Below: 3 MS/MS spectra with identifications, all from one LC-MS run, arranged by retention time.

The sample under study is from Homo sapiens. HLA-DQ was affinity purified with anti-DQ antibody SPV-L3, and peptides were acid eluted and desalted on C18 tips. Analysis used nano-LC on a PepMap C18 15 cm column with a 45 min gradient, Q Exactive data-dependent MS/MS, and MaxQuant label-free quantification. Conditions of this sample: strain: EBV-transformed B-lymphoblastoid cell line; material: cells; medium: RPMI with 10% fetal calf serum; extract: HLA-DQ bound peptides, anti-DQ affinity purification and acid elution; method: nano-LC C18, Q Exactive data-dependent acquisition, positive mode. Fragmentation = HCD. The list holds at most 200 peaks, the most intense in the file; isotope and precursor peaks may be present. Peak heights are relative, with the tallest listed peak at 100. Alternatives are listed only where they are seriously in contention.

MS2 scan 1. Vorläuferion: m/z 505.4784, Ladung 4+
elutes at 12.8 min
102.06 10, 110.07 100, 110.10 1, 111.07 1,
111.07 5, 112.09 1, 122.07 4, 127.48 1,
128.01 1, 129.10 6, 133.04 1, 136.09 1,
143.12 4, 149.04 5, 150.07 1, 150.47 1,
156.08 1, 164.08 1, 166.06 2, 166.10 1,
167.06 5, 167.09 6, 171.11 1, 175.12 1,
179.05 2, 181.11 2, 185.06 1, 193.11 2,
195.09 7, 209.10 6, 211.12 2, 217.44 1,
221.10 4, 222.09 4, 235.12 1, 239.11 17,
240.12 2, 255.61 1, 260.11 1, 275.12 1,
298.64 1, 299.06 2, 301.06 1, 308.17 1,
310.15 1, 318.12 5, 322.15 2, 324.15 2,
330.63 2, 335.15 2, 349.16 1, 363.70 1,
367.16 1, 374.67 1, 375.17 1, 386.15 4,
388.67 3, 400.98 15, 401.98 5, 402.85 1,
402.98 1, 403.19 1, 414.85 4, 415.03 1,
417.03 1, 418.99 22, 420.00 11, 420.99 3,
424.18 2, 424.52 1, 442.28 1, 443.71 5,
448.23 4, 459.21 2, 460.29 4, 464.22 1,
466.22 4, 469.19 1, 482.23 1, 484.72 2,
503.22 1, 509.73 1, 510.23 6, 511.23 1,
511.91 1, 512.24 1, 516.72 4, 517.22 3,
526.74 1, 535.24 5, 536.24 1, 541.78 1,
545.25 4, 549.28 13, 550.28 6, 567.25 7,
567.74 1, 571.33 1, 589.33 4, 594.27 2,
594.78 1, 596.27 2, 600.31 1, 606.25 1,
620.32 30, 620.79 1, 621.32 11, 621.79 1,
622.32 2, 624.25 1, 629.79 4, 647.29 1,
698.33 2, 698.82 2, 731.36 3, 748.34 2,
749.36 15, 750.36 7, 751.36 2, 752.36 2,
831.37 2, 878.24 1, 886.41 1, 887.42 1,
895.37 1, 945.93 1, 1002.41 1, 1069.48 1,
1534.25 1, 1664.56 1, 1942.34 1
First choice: THM[Oxidation]THHAVSDHEATLRC[Carbamidomethyl] [0.99]
Chemical formula: C81H127N29O28S2
Error: -0.1 ppm
Explained intensity: 60%
Peaks accounted for:
ion	m/z
imm E	102.06
imm H	110.07
imm H 13C	111.07
imm R-NH3	112.09
imm C(cam)	133.04
AV-CO internal	143.12
AV internal	171.11
y1	179.05
HA-CO internal	181.11
HA internal	209.10
a2	211.12
b2-H2O	221.10
b2	239.11
b2 13C	240.12
HAV internal	308.17
y2-NH3	318.12
b3-CH4SO	322.15
y2	335.15
b3	386.15
b11^3	424.18
b11^3 13C	424.52
ATLR internal	442.28
y7^2	443.71
y3	448.23
b8^2	466.22
b4-H2O	469.19
b9^2	509.73
y14^3	545.25
y4	549.28
y4 13C	550.28
b10^2	567.25
b10^2 13C	567.74
y10^2	594.27
y10^2 13C	594.78
b5-H2O	606.25
y5	620.32
y11-H2O^2	620.79
y5 13C	621.32
y5 13C2	622.32
b5	624.25
y11^2	629.79
y12^2	698.33
y12^2 13C	698.82
y6-H2O	731.36
y6	749.36
y6 13C	750.36
y7	886.41
y7 13C	887.42
b10-CH4SO	1069.48

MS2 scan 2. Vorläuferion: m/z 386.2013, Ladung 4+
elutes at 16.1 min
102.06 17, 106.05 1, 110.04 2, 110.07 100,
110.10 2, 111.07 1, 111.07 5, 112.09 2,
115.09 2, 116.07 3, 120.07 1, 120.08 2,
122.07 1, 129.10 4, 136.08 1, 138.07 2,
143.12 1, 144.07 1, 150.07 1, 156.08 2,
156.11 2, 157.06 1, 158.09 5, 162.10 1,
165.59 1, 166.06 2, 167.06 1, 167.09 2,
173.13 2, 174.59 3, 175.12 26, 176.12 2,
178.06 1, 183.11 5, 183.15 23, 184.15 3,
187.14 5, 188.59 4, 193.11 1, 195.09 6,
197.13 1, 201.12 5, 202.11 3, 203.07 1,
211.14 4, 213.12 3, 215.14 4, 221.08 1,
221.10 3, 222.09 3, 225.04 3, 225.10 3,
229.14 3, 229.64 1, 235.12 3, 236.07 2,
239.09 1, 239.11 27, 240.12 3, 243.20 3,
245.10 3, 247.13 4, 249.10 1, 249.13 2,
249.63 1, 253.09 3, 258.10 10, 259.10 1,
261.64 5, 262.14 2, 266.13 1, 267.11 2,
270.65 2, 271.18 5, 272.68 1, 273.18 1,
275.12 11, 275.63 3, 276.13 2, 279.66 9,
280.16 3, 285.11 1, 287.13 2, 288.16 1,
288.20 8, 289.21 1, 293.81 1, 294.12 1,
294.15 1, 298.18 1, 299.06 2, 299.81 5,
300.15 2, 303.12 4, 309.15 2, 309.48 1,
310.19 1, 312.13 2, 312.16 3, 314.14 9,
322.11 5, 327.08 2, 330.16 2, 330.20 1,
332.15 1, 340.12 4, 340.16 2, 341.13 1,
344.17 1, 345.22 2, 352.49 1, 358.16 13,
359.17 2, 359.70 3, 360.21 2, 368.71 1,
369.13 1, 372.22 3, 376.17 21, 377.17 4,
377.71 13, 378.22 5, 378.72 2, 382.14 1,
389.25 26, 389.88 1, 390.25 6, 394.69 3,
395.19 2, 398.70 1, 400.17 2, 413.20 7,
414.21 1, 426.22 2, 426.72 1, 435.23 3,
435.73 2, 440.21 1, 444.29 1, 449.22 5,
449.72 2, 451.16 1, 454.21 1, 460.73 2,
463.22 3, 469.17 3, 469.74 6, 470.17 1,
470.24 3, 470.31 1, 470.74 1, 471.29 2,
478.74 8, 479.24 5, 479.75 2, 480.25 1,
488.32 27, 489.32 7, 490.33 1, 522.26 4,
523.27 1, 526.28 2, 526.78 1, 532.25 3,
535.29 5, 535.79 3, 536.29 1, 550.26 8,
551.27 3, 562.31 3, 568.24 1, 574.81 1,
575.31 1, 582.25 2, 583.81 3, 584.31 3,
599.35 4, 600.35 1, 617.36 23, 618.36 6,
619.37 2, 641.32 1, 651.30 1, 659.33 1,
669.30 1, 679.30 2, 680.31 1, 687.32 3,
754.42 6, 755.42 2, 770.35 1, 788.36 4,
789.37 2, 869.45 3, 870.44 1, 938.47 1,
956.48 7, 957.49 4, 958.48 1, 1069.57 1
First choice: THHPISDHEVTLR [0.99]
Chemical formula: C66H104N22O21
Error: +0.9 ppm
Explained intensity: 73%
Peaks accounted for:
ion	m/z
imm E	102.06
imm H	110.07
imm H 13C	111.07
imm R-NH3	112.09
y1-NH3	158.09
IS-CO internal	173.13
y1	175.12
y1 13C	176.12
IS-H2O internal	183.11
PI-CO internal	183.15
PI-CO internal 13C	184.15
TL-CO internal	187.14
b3^2	188.59
TL-H2O internal	197.13
IS internal	201.12
SD internal	203.07
PI internal	211.14
TL internal	215.14
b2-H2O	221.10
DH-CO internal	225.10
HP internal	235.12
b2	239.11
b2 13C	240.12
HH-CO internal	247.13
HE-H2O internal	249.10
DH internal	253.09
HE internal	267.11
y2-NH3	271.18
HH internal	275.12
HH internal 13C	276.13
y2	288.20
y2 13C	289.21
PIS internal	298.18
b8^3	309.15
b8^3 13C	309.48
b3-H2O	358.16
b3-H2O 13C	359.17
y6-H2O^2	368.71
y3-NH3	372.22
b3	376.17
b3 13C	377.17
y6^2	377.71
y6^2 13C	378.22
y6^2 13C2	378.72
DHE internal	382.14
y3	389.25
y3 13C	390.25
b7^2	394.69
b7^2 13C	395.19
PISD internal	413.20
PISD internal 13C	414.21
y7-H2O^2	426.22
y7-H2O^2 13C	426.72
y7^2	435.23
y7^2 13C	435.73
b8-H2O^2	454.21
b8^2	463.22
SDHE internal	469.17
y8-H2O^2	469.74
SDHE internal 13C	470.17
y8-H2O^2 13C	470.24
y4-H2O	470.31
y8-H2O^2 13C2	470.74
y4-NH3	471.29
y8^2	478.74
y8^2 13C	479.24
y8^2 13C2	479.75
y8^2 13C3	480.25
y4	488.32
y4 13C	489.32
y4 13C2	490.33
y9-H2O^2	526.28
y9-H2O^2 13C	526.78
y9^2	535.29
y9^2 13C	535.79
y9^2 13C2	536.29
PISDH internal	550.26
PISDH internal 13C	551.27
y10-H2O^2	574.81
y10-H2O^2 13C	575.31
y10^2	583.81
y10^2 13C	584.31
y5-H2O	599.35
y5-H2O 13C	600.35
y5	617.36
y5 13C	618.36
y5 13C2	619.37
PISDHE internal	679.30
PISDHE internal 13C	680.31
y6	754.42
y6 13C	755.42
b7-H2O	770.35
b7	788.36
b7 13C	789.37
y7	869.45
y8-H2O	938.47
y8	956.48
y8 13C	957.49
y9	1069.57

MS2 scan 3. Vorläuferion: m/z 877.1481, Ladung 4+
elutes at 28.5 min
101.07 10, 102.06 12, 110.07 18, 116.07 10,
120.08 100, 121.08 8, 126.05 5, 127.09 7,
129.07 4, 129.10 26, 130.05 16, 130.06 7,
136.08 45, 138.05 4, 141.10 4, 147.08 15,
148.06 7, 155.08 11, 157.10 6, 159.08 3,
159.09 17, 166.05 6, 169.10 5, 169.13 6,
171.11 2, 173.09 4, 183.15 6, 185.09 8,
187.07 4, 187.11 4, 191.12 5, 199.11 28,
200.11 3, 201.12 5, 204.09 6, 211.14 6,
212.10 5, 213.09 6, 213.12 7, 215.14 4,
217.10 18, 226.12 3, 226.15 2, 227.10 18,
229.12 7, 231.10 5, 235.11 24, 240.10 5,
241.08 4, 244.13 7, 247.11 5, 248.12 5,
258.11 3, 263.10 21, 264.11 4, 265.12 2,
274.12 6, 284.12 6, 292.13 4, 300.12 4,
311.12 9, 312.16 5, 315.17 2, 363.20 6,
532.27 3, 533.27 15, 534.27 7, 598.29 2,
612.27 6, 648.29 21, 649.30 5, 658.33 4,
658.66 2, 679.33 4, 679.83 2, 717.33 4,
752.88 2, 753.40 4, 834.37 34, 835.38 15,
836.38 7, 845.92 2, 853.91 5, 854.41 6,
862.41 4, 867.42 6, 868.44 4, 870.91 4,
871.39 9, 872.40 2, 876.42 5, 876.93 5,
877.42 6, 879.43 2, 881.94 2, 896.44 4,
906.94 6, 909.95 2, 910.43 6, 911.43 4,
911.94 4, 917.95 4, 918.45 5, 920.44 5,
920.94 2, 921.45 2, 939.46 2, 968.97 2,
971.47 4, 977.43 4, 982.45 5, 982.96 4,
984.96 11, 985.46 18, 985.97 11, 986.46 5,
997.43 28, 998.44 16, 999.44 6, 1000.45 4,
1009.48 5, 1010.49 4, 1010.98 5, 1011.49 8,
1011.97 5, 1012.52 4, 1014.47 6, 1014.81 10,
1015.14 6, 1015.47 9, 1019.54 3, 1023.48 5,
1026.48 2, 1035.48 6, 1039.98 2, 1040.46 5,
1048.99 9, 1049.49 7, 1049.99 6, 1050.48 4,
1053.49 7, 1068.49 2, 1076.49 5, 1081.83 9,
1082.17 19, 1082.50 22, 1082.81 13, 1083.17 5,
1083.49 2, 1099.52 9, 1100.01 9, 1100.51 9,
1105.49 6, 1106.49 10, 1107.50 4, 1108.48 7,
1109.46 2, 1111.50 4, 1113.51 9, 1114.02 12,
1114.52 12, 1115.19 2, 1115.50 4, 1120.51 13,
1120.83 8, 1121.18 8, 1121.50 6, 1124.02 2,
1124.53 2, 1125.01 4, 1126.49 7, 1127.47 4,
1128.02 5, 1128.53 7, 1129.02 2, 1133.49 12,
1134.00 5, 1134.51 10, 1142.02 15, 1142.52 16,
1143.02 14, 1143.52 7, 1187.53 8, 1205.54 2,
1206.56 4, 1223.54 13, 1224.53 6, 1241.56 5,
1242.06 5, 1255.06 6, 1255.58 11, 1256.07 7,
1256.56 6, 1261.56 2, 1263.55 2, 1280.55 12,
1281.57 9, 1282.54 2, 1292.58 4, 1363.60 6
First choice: FDSDAASPRGEPRAPWVEQEGPEYWDRETQ [0.99]
Chemical formula: C153H217N43O53
Error: +0.7 ppm
Explained intensity: 59%
Peaks accounted for:
ion	m/z
imm Q	101.07
imm E	102.06
imm F	120.08
imm F 13C	121.08
GP-CO internal	127.09
y1-H2O	129.07
y1-NH3	130.05
imm Y	136.08
AP-CO internal	141.10
y1	147.08
GP internal	155.08
SP-CO internal	157.10
imm W	159.09
AP internal	169.10
SP internal	185.09
DA internal	187.07
EP-CO internal	199.11
EP-CO internal 13C	200.11
VE-CO internal	201.12
EP internal	227.10
VE internal	229.12
y2-NH3	231.10
a2	235.11
EQ-H2O internal	240.10
y2	248.12
EQ internal	258.11
b2	263.10
b2 13C	264.11
GEP internal	284.12
y4	533.27
y4 13C	534.27
y9^2	612.27
y5	648.29
y5 13C	649.30
y6	834.37
y6 13C	835.38
y6 13C2	836.38
b16^2	870.91
b17-NH3^2	911.94
b17^2	920.44
b17^2 13C	920.94
b17^2 13C2	921.45
b18^2	984.96
b18^2 13C	985.46
b18^2 13C2	985.97
y7	997.43
y7 13C	998.44
y7 13C2	999.44
y26^3	1014.47
b19-H2O^2	1039.98
b19-NH3^2	1040.46
b19^2	1048.99
b19^2 13C	1049.49
b19^2 13C2	1049.99
b19^2 13C3	1050.48
y28^3	1081.83
y28^3 13C	1082.17
y28^3 13C2	1082.50
a11	1105.49
y8-H2O	1108.48
y8-NH3	1109.46
b20^2	1113.51
b20^2 13C	1114.02
b20^2 13C2	1114.52
b29^3	1120.51
b29^3 13C	1120.83
y8	1126.49
b11	1133.49
b11 13C	1134.51
b21^2	1142.02
b21^2 13C	1142.52
b21^2 13C2	1143.02
b21^2 13C3	1143.52
y9-H2O	1205.54
y9	1223.54
y9 13C	1224.53
b23^2	1255.06
y10	1280.55
y10 13C	1281.57